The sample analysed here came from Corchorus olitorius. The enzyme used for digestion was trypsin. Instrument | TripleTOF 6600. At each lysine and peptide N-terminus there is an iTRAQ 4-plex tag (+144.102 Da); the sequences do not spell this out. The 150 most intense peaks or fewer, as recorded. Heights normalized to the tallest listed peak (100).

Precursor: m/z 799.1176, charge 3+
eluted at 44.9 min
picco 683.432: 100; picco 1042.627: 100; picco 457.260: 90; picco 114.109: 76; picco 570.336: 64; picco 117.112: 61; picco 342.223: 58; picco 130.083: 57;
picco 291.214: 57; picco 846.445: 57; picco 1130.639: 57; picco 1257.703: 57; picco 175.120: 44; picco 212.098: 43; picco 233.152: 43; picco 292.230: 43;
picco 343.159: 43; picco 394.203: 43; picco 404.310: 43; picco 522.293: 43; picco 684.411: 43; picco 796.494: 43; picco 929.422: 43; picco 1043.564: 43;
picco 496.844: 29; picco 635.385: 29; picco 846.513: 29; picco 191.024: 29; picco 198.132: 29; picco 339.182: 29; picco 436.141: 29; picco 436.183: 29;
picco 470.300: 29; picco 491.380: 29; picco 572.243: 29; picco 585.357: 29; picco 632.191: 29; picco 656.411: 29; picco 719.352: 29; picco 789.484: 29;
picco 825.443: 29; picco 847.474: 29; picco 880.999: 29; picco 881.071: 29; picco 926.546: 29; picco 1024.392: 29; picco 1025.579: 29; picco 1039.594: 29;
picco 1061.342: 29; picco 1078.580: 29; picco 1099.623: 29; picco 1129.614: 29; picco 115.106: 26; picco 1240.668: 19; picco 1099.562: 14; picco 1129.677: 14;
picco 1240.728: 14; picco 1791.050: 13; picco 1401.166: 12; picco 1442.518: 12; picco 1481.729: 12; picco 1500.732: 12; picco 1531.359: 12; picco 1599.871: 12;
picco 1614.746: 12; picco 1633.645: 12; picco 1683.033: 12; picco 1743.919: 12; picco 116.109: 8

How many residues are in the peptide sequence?
Residues: 20.

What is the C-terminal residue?
Arginine, symbol R.

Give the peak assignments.
y1 175.120
y4 522.293
y5 635.385
y7 846.513
y9 1042.627
y10 1129.614
y11 1257.703
y14 1599.871
b3 457.260
b4 570.336
b5 683.432
b6 796.494
b8 1039.594
y9-NH3 1025.579
y11-NH3 1240.668
b15-NH3 1743.919
int. ENV 343.159
tag reporter 114.109
tag reporter 115.106
tag reporter 116.109
tag reporter 117.112

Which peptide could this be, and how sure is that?
SPQLLLENVQSPVPNLSLFR - 0.99

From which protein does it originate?
WD40-like Beta Propeller (COLO4_36247, A0A1R3GAC7), residues 392 to 411.

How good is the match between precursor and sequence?
That is an error of -3.5 ppm, since the calculated m/z is 799.1204.